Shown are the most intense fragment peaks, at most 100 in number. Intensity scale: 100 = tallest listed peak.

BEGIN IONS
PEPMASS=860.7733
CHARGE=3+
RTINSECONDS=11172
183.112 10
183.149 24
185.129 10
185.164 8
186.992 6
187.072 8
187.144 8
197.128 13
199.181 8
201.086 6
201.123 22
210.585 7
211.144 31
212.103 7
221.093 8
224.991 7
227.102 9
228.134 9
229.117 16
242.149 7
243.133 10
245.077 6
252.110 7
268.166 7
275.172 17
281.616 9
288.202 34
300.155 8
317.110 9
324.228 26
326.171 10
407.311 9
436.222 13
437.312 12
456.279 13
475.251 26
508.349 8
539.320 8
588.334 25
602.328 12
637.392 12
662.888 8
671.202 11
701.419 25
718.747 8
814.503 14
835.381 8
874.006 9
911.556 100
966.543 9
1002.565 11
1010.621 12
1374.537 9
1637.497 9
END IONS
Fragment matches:
- 275.172: y3
- 475.251: y5
- 588.334: y6
- 701.419: y7
- 814.503: y8
- 911.556: y9
- 456.279: y9++
- 1010.621: y10
- 835.381: b8
- 300.155: ADL internal
- 324.228: PLL internal
- 437.312: PLLI internal
- 508.349: PLLIA internal
- 637.392: PLLIAE internal
Putative peptide: TASLDEFADTGYADLVPLLIAEAGK
Assignment confidence: probable
Error: -1.0 ppm
Bond coverage: 8 of 24
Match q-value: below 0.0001
From protein: Lipoate-protein ligase A, putative (CT1342, Q8KCS1)
Position in protein: 190-214

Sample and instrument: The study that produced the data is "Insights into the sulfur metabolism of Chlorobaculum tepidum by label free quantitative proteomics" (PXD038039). Derived from Chlorobaculum tepidum TLS. Experimental condition: material: whole cell lysate; time: 20 hours post incubation. Cleaved with trypsin. The fragmentation method was HCD.